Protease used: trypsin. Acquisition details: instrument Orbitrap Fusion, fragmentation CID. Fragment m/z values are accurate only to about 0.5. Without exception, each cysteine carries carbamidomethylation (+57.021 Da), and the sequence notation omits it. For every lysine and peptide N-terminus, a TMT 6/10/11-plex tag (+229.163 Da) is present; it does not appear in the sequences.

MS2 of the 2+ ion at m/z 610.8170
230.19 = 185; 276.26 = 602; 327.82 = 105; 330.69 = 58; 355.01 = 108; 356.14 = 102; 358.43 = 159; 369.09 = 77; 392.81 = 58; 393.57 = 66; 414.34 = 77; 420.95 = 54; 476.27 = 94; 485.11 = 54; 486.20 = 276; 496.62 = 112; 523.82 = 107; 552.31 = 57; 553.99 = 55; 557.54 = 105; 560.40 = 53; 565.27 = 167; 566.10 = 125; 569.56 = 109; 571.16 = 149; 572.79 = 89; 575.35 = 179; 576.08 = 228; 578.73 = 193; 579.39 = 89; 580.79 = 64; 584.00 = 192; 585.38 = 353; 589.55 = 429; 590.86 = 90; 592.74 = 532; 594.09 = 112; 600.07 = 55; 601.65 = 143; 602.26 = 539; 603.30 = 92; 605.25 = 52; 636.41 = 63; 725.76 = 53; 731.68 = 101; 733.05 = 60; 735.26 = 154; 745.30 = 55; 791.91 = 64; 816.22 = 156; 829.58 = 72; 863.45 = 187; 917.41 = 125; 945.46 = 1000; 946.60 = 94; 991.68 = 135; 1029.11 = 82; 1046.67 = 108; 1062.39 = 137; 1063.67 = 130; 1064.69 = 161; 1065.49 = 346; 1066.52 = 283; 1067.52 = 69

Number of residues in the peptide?
Length: 8 residues.

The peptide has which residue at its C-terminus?
Arginine (R).

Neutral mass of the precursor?
Subtract 1.00728 from the m/z and multiply the result by 2: 1219.619 Da.

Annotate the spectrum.
* 276.26 = y2
* 476.27 = y4
* 636.41 = y5
* 735.26 = y6
* 863.45 = y7
* 358.43 = b1
* 486.20 = b2
* 585.38 = b3
* 745.30 = b4
* 945.46 = b6
* 1046.67 = b7
* 557.54 = a3
* 602.26 = precursor-H2O++
* 946.60 = b6 iso1

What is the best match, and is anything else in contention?
QQVCAETR [very high, 99%]

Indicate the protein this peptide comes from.
Cullin 1 (PAPYR_2292, A0ABQ8UQZ9), residues 641 to 648.

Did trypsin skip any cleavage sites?
Zero.

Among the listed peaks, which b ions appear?
b1, b2, b3, b4, b6 and b7.